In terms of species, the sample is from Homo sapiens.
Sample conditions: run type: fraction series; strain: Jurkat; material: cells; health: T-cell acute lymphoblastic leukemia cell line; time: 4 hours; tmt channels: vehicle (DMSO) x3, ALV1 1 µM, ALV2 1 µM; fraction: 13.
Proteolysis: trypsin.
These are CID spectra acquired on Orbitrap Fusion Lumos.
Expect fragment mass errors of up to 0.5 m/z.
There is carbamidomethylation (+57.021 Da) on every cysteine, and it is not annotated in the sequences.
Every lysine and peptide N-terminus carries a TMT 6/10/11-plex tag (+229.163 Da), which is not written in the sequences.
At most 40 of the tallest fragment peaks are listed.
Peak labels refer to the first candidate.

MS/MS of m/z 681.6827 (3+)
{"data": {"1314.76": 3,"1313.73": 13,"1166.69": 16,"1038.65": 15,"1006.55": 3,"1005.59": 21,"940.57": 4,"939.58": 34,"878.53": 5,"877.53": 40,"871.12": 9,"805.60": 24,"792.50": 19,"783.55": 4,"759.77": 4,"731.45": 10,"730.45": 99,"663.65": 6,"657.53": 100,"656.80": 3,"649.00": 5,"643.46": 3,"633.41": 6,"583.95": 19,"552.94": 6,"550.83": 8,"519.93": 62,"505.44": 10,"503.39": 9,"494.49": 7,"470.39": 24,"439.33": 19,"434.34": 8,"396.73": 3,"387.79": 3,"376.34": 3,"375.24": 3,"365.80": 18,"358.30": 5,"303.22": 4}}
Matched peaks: [(303.22, "y2 +QR"), (434.34, "y3 +M"), (505.44, "y4 +A"), (633.41, "y5 +Q"), (730.45, "y6 +P"), (365.80, "y6++"), (877.53, "y7 +F"), (439.33, "y7++"), (1005.59, "y8 +Q"), (503.39, "y8++"), (552.94, "y9++ +V"), (358.30, "b1 +Q"), (792.50, "b5"), (939.58, "b6 +F"), (470.39, "b6++"), (1038.65, "b7 +V"), (519.93, "b7++"), (1166.69, "b8 +Q"), (583.95, "b8++"), (1313.73, "b9 +F"), (657.53, "b9++"), (805.60, "b12++ +PQA"), (871.12, "b13++ +M"), (494.49, "y8-H2O++"), (731.45, "y6 isotope"), (878.53, "y7 isotope"), (940.57, "b6 isotope"), (1006.55, "y8 isotope"), (1314.76, "b9 isotope")]
First choice: QPSSYFVQFPQAMQR
Assignment confidence: almost certain
Formula: C90[13C]4H140N23[15N]O25S
Precursor error: +0.8 ppm
Explained intensity: 93%
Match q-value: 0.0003
Organism: Homo sapiens
Measured neutral mass: 2042.026 Da